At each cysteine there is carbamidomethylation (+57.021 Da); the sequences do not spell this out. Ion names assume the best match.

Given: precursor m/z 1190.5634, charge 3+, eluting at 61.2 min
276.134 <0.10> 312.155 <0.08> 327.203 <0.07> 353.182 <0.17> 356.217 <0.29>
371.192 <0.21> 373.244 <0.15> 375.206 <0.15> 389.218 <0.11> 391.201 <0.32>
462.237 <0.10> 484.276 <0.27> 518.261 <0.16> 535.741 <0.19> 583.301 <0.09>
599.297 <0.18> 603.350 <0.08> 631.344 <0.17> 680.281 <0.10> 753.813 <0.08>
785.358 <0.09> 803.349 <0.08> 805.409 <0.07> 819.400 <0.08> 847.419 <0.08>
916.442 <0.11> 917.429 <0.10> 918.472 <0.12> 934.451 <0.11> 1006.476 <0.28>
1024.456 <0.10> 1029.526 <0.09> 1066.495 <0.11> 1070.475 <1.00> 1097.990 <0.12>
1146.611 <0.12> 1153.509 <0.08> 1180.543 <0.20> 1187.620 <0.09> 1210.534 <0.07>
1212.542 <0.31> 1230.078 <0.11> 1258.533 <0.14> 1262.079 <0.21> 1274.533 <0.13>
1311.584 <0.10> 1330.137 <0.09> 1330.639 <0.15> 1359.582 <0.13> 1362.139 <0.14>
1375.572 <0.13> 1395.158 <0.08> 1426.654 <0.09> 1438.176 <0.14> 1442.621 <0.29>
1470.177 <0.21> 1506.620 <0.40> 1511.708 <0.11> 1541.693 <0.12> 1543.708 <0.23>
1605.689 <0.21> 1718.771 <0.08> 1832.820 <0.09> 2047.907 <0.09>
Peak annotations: 276.134 int(QF), 327.203 y3-CH4SO, 353.182 int(ELQ-H2O), 356.217 b3, 371.192 int(ELQ), 389.218 int(LQF), 391.201 y3, 462.237 y4, 484.276 b4, 518.261 int(ELQF), 535.741 y10^2, 599.297 y5, 603.350 a5, 631.344 b5, 753.813 y14^2, 785.358 y7, 803.349 y15^2, 847.419 b7, 916.442 b8-H2O, 917.429 b8-NH3, 934.451 b8, 1006.476 y10-CH4SO, 1024.456 y20^2, 1029.526 b9-H2O, 1070.475 y10, 1097.990 y21^2, 1146.611 b10, 1153.509 y22-NH3^2, 1180.543 y23-CH4SO^2, 1210.534 y12-CH4SO, 1212.542 y23^2, 1230.078 y24-CH4SO^2, 1262.079 y24^2, 1274.533 y12, 1311.584 y13-CH4SO, 1330.137 y26-CH4SO^2, 1330.639 y26-CH4SO^2 13C, 1362.139 y26^2, 1375.572 y13, 1426.654 y27^2, 1438.176 y28-CH4SO^2, 1442.621 y14-CH4SO, 1470.177 y28^2, 1506.620 y14, 1511.708 y29-CH4SO^2, 1541.693 y15-CH4SO, 1543.708 y29^2, 1605.689 y15, 1718.771 y16, 1832.820 y17, 2047.907 y20
Top candidate: IELQFSESLVTQFSGANLVMTGM(ox)PGMADHAPM(ox)K 0.55; alternatively IELQFSESLVTQFSGANLVM(ox)TGMPGMADHAPM(ox)K 0.40
Same sequence; the site is what is uncertain.
Taxon: Cupriavidus necator | Measured neutral mass: 3568.668 Da

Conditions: Sample origin: Cupriavidus necator H16. Sample details: strain: H16 (DSM 428); genome: GCA_000009285.2; material: whole cells; setting: chemostat steady state; medium: minimal medium, ammonium limitation (fructose carbon source); dilution rate: 0.20 per hour. The peptides come from proteins digested with trypsin. Instrument: Q Exactive HF; fragmentation: HCD.